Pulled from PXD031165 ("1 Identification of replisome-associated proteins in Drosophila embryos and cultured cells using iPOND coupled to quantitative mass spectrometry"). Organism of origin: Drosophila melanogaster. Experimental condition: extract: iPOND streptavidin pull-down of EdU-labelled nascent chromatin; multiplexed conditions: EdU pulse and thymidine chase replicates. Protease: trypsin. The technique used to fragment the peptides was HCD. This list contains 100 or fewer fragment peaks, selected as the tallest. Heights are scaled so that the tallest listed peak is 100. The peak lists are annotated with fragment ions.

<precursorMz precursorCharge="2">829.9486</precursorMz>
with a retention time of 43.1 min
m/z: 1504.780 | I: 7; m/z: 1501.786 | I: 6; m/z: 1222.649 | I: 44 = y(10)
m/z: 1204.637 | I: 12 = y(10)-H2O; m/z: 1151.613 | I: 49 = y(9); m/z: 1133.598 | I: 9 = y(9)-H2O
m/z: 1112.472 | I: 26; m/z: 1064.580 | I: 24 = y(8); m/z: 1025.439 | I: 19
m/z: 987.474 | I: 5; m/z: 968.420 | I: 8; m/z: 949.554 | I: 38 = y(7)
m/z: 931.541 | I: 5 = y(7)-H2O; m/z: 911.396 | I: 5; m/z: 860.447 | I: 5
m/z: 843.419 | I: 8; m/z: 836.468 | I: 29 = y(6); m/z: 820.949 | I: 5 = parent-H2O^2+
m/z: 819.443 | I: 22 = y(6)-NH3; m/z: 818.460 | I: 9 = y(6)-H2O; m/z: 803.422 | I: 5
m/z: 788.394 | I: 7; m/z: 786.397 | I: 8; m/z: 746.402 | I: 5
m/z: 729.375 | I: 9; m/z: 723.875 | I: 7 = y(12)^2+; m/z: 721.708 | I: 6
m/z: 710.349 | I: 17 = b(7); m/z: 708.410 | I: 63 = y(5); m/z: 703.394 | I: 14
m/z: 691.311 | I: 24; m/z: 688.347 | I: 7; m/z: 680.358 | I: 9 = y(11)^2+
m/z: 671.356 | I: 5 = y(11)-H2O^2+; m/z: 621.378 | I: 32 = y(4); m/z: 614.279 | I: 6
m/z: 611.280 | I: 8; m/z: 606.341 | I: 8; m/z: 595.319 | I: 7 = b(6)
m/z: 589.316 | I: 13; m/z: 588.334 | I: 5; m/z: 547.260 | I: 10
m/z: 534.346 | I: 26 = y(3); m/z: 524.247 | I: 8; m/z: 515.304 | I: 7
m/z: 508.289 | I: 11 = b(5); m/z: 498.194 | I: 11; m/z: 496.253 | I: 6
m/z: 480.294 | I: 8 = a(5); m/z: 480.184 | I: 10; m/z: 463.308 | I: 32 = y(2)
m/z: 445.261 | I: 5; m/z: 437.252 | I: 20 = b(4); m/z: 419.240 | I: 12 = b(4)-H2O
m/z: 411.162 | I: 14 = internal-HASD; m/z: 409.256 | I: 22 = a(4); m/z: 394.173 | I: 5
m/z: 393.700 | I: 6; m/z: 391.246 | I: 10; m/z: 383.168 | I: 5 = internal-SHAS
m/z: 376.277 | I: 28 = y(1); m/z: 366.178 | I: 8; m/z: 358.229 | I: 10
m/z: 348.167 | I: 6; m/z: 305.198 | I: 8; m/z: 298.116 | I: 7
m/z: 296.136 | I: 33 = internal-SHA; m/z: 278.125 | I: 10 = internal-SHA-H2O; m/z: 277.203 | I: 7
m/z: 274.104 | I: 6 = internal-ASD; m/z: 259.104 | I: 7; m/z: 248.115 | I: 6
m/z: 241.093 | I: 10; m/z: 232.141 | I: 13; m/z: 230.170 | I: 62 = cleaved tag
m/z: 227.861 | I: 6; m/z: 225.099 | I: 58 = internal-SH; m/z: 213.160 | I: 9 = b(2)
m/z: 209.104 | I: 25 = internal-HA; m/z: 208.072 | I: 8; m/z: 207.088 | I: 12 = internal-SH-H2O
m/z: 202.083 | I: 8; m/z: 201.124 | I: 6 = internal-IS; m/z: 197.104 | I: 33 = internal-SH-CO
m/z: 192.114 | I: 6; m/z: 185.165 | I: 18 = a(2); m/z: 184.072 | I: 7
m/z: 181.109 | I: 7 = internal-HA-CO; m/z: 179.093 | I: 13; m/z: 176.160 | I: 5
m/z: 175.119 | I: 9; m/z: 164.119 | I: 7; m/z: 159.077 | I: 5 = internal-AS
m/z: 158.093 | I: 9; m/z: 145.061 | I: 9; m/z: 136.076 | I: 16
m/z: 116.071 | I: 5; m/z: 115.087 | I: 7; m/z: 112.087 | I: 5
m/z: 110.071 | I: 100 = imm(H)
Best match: VISHASDLQSSASK(tmt) (near certain, 99%)
Mods: a TMT 6/10/11-plex tag on K14
Chemical formula: C67[13C]4H120N19[15N]O25
Monoisotopic mass: 1657.8838 Da
Precursor mass error: -0.7 ppm
Backbone bonds with an ion: 12 of 13
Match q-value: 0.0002
From protein: Pyruvate carboxylase (Pcb, Q0E9E2)
Species: Drosophila melanogaster
Precursor neutral mass: 1657.883 Da